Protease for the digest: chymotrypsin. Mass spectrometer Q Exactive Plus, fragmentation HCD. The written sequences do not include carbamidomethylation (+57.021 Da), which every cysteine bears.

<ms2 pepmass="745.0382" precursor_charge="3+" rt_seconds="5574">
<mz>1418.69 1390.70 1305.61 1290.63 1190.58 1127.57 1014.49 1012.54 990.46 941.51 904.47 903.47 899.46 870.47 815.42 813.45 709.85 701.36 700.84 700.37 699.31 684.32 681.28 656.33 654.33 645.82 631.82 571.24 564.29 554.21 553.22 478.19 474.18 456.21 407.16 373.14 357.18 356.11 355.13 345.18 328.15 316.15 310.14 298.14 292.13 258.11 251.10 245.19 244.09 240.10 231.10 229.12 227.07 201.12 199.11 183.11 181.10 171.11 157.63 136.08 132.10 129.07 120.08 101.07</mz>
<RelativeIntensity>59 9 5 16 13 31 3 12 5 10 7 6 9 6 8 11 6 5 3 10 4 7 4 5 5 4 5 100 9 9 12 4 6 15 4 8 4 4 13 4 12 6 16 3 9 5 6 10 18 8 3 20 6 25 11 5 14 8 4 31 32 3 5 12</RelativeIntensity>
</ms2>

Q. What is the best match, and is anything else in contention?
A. LDSLDRIGAADYQPTEQDIL
Confidence in the match: secure

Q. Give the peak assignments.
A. 571.24 [int PTEQD], 1418.69 [b13], 132.10 [y1], 1127.57 [b11], 136.08 [immonium Y], 201.12 [a2], 229.12 [b2], 244.09 [int QD], 310.14 [int PTE-H2O], 1290.63 [b12], 456.21 [int QPTE], 181.10 [int PT-H2O], 355.13 [int EQD-H2O], 101.07 [immonium Q], 1012.54 [b10], 328.15 [int PTE], 199.11 [int PT], 813.45 [b7], 245.19 [y2], 941.51 [b9], 700.37 [b6], 1390.70 [a13], 292.13 [int YQ], 564.29 [b11++], 373.14 [int EQD], 240.10 [int EQ-H2O], 171.11 [int IG], 815.42 [y7], 684.32 [int PTEQDI], 709.85 [b13++], 316.15 [b3], 870.47 [b8], 474.18 [int TEQD], 258.11 [int EQ], 407.16 [int DYQ], 645.82 [b12++], 357.18 [int QDI], 478.19 [int ADYQ], 700.84 [b13-H2O++], 129.07 [int GA], 231.10 [int TE], 298.14 [b3-H2O]

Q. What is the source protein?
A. Guanine nucleotide-binding protein G(o) subunit alpha (GNAO1, P09471), residues 157 to 176.